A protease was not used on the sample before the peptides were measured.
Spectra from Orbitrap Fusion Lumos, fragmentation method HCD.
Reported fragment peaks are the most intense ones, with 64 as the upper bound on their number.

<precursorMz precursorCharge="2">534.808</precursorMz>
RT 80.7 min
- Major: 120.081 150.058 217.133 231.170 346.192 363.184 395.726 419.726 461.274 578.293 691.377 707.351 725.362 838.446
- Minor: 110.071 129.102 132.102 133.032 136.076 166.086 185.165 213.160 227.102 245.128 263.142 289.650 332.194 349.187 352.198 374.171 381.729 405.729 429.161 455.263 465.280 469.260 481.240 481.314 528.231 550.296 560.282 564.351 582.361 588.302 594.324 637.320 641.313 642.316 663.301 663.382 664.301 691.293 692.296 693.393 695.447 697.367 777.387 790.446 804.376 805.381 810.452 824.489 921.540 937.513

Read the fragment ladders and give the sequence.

The 2+ precursor ion, m/z 534.808, has neutral mass 1067.601 Da.

Start at 19.018 (water plus a proton) and follow the y series from the C-terminus:
y1 132.102: +113.084 = L/I
y2 231.170: +99.068 = V
y4 481.314: +250.144 = a gap that may be H + L/I (this step gives no order)
y5 582.361: +101.047 = T
y6 695.447: +113.086 = L/I
y7 824.489: +129.042 = E
y8 921.540: +97.051 = P
Intact peptide (MH+) less the final y ion: 147.07 = F

b series, read from the N-terminus, starting from a proton (1.007):
b2 245.128: +244.121 = a gap that may be F + P, or L/I + M (this step gives no order)
b3 374.171: +129.043 = E
b5 588.302: +214.131 = a gap that may be L/I + T (this step gives no order)
b6 725.362: +137.060 = H
b7 838.446: +113.084 = L/I
b8 937.513: +99.067 = V
Remaining mass between the last b ion and MH+ - H2O: 113.09 = L/I

Matched to FPEITHIVI, 1067.602 Da calc. The ladders do not distinguish L from I.

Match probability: 0.99
Fragment ions: imm H (110.071), imm F (120.081), y1 (132.102), y2-18 (213.160), a2 (217.133), PE internal (227.102), y2 (231.170), b2 (245.128), ITH internal (352.198), b6^2 (363.184), b3 (374.171), b7^2 (419.726), y8^2 (461.274), ITHI internal (465.280), b8^2 (469.260), EITH internal (481.240), y4 (481.314), y5-18 (564.351), PEITH internal (578.293), y5 (582.361), b5 (588.302), PEITHI internal (691.377), y6 (695.447), a6 (697.367), b6-18 (707.351), b6 (725.362), a7 (810.452), y7 (824.489), b7 (838.446), y8 (921.540), b8 (937.513)